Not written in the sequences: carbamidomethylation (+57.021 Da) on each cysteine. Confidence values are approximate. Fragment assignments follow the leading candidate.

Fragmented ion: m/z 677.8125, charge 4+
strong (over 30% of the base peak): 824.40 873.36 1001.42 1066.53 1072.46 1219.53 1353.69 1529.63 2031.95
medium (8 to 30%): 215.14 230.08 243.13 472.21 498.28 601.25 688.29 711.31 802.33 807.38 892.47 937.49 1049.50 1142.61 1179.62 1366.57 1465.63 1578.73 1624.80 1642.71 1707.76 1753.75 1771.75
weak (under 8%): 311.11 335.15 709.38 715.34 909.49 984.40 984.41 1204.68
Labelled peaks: 824.40: b7 | 1219.53: y10 | 1072.46: y9 | 1066.53: b9 | 873.36: y7 | 1001.42: y8 | 1529.63: y12 | 1366.57: y11 | 807.38: b7-NH3 | 802.33: y6 | 937.49: b8 | 1465.63: y12-CH4SO | 1771.75: y14 | 472.21: y3 | 498.28: b4 | 1642.71: y13 | 1179.62: b10 | 1049.50: b9-NH3 | 688.29: y5 | 1707.76: y14-CH4SO | 1753.75: y14-H2O | 215.14: internal IE-CO | 601.25: y4 | 243.13: internal IE | 709.38: b6 | 311.11: internal YM[Oxidation] | 909.49: a8 | 984.40: y8-NH3 | 335.15: y2
Assignment: LNRNPNDIELYM[Oxidation]FAQANSEHCR
Confidence: very strong, 99%
Modifications: oxidation on M12
Precursor mass error: -0.8 ppm
Intensity explained: 79%
Bonds covered: 16 of 21
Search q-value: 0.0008
Order not fixed by the main ion series: L1-N4, P5-N6, C21-R22

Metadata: Species sampled: Enterobacter cloacae. Conditions of this sample: strain: ATCC 23355; material: cell lysate; extract: streptavidin enrichment of click-labelled proteins. The digest was prepared with trypsin. Measurements were performed with Q Exactive Plus as the instrument. Peaks come from MaxQuant's processed lists, in which most multiply charged fragments are given as 1+.